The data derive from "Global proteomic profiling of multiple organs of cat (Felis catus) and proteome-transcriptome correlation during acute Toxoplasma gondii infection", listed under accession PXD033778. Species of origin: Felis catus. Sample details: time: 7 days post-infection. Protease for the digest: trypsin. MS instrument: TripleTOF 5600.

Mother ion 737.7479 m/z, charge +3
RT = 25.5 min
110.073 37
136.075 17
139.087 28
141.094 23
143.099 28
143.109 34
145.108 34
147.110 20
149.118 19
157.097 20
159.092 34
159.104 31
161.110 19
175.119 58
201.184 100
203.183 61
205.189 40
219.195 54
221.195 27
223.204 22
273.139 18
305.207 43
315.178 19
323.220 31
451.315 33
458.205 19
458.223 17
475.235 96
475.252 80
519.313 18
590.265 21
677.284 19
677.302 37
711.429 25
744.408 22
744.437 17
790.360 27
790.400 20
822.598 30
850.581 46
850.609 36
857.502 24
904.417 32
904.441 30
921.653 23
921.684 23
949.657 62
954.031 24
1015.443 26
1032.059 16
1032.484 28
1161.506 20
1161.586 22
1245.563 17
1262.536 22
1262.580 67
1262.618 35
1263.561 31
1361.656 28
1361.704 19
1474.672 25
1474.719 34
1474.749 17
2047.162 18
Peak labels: 475.24 = y3; 1262.58 = y10; 949.66 = b3; 175.12 = y1; 677.30 = y5; 850.61 = b2; 1474.72 = y12; 159.09 = Imm-W; 904.42 = y7; 822.60 = a2; 1032.48 = y8; 1361.66 = y11; 1015.44 = y8-NH3; 711.43 = b7++; 921.68 = a3; 590.27 = y4; 1161.51 = y9; 1245.56 = y10-NH3; 458.22 = y3-NH3
Peptide call: (+304.21)-K(+304.21)LVTEQNLSDNWR
Estimated probability: 99%
PTMs: an iTRAQ 8-plex tag on the N-terminus and an iTRAQ 8-plex tag on K1
Theoretical neutral mass: 2210.2269 Da
Error: -2.3 ppm
Backbone bonds with an ion: 11 of 12
Neutral mass: 2210.222 Da